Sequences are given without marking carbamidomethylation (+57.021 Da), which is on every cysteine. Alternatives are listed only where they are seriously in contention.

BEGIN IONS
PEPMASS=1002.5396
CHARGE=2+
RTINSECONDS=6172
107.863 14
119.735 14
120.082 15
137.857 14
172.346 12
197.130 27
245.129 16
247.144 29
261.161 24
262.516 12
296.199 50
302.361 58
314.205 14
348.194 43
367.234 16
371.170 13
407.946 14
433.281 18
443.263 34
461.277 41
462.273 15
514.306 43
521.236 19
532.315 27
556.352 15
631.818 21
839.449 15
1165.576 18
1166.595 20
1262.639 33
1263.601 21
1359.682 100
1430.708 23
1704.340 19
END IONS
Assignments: 839.449 is y7; 1165.576 is y10; 1262.639 is y11; 631.818 is y11^2; 1359.682 is y12; 1430.708 is y13; 314.205 is b3; 461.277 is b4; 197.130 is b2-18; 296.199 is b3-18; 443.263 is b4-18; 556.352 is b5-18; 433.281 is a4; 247.144 is int VF; 261.161 is int FI; 348.194 is int TVF; 521.236 is int PPPND; 120.082 is imm(F)
Peptide: ITVFIAPPPNDYLESSLK - very likely, 90%
Mods: none | Monoisotopic mass: 2003.0615 Da | Mass error: +1.5 ppm | Matched intensity: 62% | Bonds covered: 7 of 17 | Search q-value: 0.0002 | From protein: Mitochondrial import inner membrane translocase subunit TIM54 (TIM54, P47045) | Position in protein: 87-104 | Precursor neutral mass: 2003.065 Da

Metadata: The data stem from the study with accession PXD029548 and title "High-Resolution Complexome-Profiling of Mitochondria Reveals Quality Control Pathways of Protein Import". Sampled organism(s): Saccharomyces cerevisiae. Mitochondria (1 mg) isolated by differential centrifugation, solubilised in 1% digitonin, separated by blue native gradient PAGE, cryo-sliced (300 µm); slices digested and analysed by LC-MS/MS on an Orbitrap Exploris 480. Experimental condition: material: isolated mitochondria; extract: digitonin-solubilised protein complexes, blue native gel slice; fraction: gel slice 113. Proteolytic enzyme: trypsin. Instrument = Orbitrap Exploris 480.